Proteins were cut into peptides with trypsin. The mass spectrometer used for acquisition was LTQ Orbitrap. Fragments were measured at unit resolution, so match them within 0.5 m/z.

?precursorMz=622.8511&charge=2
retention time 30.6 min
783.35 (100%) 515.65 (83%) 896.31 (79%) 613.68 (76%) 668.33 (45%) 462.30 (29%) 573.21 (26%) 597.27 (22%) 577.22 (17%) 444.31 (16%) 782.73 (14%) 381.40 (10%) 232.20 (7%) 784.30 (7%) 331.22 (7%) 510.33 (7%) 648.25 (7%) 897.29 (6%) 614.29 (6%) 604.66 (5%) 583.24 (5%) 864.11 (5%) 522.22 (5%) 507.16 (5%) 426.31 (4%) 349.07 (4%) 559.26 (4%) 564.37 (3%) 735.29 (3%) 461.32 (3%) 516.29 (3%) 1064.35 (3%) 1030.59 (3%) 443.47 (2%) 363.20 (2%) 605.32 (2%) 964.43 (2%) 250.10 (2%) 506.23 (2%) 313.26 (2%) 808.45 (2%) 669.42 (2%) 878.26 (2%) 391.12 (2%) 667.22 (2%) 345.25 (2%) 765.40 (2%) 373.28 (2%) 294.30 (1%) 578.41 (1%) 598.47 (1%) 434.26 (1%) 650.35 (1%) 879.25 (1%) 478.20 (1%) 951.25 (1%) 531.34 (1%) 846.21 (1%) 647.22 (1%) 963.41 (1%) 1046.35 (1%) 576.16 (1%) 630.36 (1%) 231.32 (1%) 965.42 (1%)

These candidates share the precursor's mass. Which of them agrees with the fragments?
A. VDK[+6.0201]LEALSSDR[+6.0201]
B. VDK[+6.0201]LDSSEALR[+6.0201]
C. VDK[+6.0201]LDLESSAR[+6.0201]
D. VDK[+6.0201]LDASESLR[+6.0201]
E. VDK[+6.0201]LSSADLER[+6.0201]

VDK[+6.0201]LDASESLR[+6.0201], choice D.

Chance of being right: 99%
Marked peaks:
381.40	y3 +SLR[+6.0201]
510.33	y4 +E
597.27	y5 +S
668.33	y6 +A
783.35	y7 +D
896.31	y8 +L
1030.59	y9 +K[+6.0201]
515.65	y9++
573.21	y10++ +D
349.07	b3 +VDK[+6.0201]
462.30	b4 +L
577.22	b5 +D
648.25	b6 +A
735.29	b7 +S
1064.35	b10 +ESL
363.20	y3-H2O
331.22	b3-H2O
444.31	b4-H2O
559.26	b5-H2O
613.68	prec-H2O++
578.41	b5 iso1
669.42	y6 iso1
784.30	y7 iso1
897.29	y8 iso1